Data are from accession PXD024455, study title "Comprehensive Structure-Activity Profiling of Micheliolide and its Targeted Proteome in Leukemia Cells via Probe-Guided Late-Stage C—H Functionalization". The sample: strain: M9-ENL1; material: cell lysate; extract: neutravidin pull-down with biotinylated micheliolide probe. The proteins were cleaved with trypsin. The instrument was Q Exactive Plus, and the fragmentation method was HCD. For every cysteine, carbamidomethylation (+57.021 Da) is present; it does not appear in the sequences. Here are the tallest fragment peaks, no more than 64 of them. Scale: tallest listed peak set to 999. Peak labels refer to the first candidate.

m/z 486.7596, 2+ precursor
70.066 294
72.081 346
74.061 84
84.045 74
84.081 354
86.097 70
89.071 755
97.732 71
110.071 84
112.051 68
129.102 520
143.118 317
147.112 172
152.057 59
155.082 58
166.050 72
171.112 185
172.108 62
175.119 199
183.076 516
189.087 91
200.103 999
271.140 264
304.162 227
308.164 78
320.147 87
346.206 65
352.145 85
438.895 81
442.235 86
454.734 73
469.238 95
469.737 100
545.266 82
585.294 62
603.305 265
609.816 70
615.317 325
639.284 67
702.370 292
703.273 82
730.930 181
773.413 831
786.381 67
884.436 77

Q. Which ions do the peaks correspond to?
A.
147.112	y1
346.206	y3
603.305	y5
702.370	y6
773.413	y7
200.103	b2
271.140	b3
129.102	y1-H2O
585.294	y5-H2O
884.436	y8-NH3
442.235	y8-H2O^2
183.076	b2-NH3
172.108	a2
143.118	internal AV-CO
171.112	internal AV
72.081	imm V
84.045	imm E-H2O
84.081	imm K-NH3

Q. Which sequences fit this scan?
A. AQAVEQQAK
How sure: very strong, 98%